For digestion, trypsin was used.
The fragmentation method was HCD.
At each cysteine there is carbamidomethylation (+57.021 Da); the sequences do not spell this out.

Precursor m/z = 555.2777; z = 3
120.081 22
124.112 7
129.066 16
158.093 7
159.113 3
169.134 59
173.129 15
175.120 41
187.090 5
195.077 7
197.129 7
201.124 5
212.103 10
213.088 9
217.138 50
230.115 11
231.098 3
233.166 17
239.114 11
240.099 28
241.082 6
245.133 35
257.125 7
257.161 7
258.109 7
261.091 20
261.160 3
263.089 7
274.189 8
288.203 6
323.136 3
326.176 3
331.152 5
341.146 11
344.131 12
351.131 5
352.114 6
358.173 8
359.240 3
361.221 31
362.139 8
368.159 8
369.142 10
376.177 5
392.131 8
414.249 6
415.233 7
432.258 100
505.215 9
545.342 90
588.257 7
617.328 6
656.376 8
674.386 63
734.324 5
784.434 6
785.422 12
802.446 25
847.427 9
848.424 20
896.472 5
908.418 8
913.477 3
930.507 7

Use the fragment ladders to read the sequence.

The precursor, m/z 555.2777 with charge state 3+, has neutral mass 1662.811 Da.

Here is the y series, read from the C-terminus and starting from water plus a proton (19.018):
y1 175.120: +156.102 = R
y2 274.189: +99.069 = V
y3 361.221: +87.032 = S
y4 432.258: +71.037 = A
y5 545.342: +113.084 = L/I
y6 674.386: +129.044 = E
y7 802.446: +128.060 = Q
y8 930.507: +128.061 = Q
Interval from the last y ion to the full peptide (MH+): 733.31 = a gap that this step does not resolve

The b-ion series, read from the N-terminus, with a start of 1.007 (one proton):
b2 245.133: +244.126 = maybe F + P, or L/I + M; order not shown
b3 376.177: +131.044 = M
b4 505.215: +129.038 = E
b6 734.324: +229.109 = maybe Q + T; order not shown

The steps fix [gap 244.126]ME[gap 229.109]QQELASVR, where a mass stands for residues that they leave open. I and L are not distinguished.

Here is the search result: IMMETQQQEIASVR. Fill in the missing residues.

IM weighs 244.125, for the gap of 244.126.
TQ weighs 229.106, for the gap of 229.109.
The whole peptide comes to 1662.807 Da, against 1662.811 measured.

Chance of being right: 99%
Peak assignments: 432.258 is y4+; 545.342 is y5+; 674.386 is y6+; 217.138 is a2+; 175.120 is y1+; 245.133 is b2+; 361.221 is y3+; 240.099 is internal QE-H2O; 802.446 is y7+; 261.091 is internal ME; 785.422 is y7-NH3+; 344.131 is internal MET-H2O; 230.115 is internal TQ; 212.103 is internal TQ-H2O; 213.088 is internal ET-H2O; 505.215 is b4+; 274.189 is y2+; 392.131 is internal MME; 656.376 is y6-H2O+; 362.139 is internal MET; 358.173 is internal TQQ; 158.093 is y1-NH3+; 263.089 is internal MM; 930.507 is y8+; 258.109 is internal QE; 257.125 is internal QQ; 415.233 is y4-NH3+; 257.161 is y2-NH3+; 588.257 is b5-H2O+; 414.249 is y4-H2O+; 784.434 is y7-H2O+; 376.177 is b3+; 734.324 is b6+; 231.098 is internal ET; 913.477 is y8-NH3+